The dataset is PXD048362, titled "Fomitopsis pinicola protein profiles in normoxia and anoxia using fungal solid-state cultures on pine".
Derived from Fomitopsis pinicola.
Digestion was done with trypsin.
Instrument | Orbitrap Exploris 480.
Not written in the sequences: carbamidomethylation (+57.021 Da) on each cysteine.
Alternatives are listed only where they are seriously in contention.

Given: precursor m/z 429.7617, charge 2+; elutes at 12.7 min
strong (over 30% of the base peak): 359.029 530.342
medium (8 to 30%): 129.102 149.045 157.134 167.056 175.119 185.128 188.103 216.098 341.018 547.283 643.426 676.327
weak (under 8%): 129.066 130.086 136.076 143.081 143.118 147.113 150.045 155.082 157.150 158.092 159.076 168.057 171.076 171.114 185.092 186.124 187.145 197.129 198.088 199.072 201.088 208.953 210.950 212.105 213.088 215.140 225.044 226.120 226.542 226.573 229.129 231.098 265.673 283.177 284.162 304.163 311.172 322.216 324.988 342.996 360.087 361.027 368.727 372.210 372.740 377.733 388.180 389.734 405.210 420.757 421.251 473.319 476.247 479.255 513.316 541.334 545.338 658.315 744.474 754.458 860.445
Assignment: NTIGGLKR
Assignment confidence: 0.99
Mods: none
Elemental formula: C36H67N13O11
Calculated monoisotopic mass: 857.5083 Da
Matched intensity: 24%
Bond coverage: 5 of 7
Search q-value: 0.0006
Stretches of unproven order: G5-K7
Matched peaks: 175.119: y1; 473.319: y4; 530.342: y5; 265.673: y5 2+; 643.426: y6; 322.216: y6 2+; 744.474: y7; 372.740: y7 2+; 216.098: b2; 158.092: y1-NH3; 513.316: y5-NH3; 198.088: b2-H2O; 199.072: b2-NH3; 311.172: b3-H2O; 188.103: a2; 420.757: precursor-H2O 2+; 421.251: precursor-NH3 2+
Another precursor seems to contribute: AIEAATER (2+, m/z 430.73): 185.128: b2; 304.163: y2; 405.210: y3; 476.247: y4; 547.283: y5; 676.327: y6